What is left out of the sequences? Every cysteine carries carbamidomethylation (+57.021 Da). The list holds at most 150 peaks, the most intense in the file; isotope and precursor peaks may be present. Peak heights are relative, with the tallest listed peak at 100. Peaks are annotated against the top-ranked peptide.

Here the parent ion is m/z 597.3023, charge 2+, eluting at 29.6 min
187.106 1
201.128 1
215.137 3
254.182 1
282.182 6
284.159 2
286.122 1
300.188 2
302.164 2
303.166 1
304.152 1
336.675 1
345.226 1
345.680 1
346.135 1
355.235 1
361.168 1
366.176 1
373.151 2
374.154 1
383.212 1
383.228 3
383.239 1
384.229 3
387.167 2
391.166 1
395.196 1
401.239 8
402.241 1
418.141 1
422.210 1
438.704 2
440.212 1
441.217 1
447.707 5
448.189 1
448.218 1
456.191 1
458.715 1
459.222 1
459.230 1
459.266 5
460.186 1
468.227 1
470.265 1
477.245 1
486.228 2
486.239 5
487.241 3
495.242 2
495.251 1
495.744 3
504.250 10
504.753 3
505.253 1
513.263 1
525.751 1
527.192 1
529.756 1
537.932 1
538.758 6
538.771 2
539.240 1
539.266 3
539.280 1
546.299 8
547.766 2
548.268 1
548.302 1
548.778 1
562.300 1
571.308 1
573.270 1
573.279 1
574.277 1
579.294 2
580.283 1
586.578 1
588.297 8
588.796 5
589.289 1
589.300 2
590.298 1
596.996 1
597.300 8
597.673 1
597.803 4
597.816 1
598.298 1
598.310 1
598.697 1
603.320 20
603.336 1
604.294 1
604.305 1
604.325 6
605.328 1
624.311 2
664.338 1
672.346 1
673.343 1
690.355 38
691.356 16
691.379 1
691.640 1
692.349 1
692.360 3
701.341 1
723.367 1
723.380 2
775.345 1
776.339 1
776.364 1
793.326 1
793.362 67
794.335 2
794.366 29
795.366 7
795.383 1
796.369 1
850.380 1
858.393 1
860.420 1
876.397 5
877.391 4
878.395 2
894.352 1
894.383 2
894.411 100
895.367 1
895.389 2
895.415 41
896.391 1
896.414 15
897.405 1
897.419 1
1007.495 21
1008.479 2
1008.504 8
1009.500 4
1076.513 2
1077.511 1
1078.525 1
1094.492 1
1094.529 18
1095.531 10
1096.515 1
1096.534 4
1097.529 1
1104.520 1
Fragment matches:
| m/z | ion |
|---|---|
| 894.411 | y8 |
| 447.707 | y8++ |
| 1007.495 | y9 +I |
| 504.250 | y9++ |
| 1094.529 | y10 +S |
| 547.766 | y10++ |
| 187.106 | b2 +VS |
| 300.188 | b3 +I |
| 546.299 | b5 +VM[Oxidation] |
| 603.320 | b6 +G |
| 573.279 | y5-H2O |
| 876.397 | y8-H2O |
| 438.704 | y8-H2O++ |
| 495.242 | y9-H2O++ |
| 495.744 | y9-NH3++ |
| 1076.513 | y10-H2O |
| 538.771 | y10-H2O++ |
| 282.182 | b3-H2O |
| 588.297 | p-H2O++ |
| 597.300 | p++ |
| 504.753 | y9++ M+1 |
| 505.253 | y9++ M+2 |
| 548.268 | y10++ M+1 |
| 588.796 | p-H2O++ M+1 |
| 589.300 | p-H2O++ M+2 |
| 597.803 | p++ M+1 |
| 598.310 | p++ M+2 |
| 895.415 | y8 M+1 |
| 896.414 | y8 M+2 |
| 897.419 | y8 M+3 |
| 1008.504 | y9 M+1 |
| 1009.500 | y9 M+2 |
| 1077.511 | y10-H2O M+1 |
| 1095.531 | y10 M+1 |
| 1096.534 | y10 M+2 |
| 1097.529 | y10 M+3 |
Top hit: VSIVM[Oxidation]GSLEDK
How sure: 0.98
Close rivals: none found
Modified residues: oxidation on M5; Molecular formula: C50H88N12O19S; Calculated monoisotopic mass: 1192.6009 Da; Error: -9.1 ppm; Share of listed intensity explained: 52%; Cleavages seen: 5 of 10; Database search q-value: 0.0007; Precursor neutral mass: 1192.590 Da

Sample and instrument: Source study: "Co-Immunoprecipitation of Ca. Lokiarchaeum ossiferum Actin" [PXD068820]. Source species: Candidatus Lokiarchaeum ossiferum. Cleavage enzyme: trypsin. Spectra from timsTOF HT.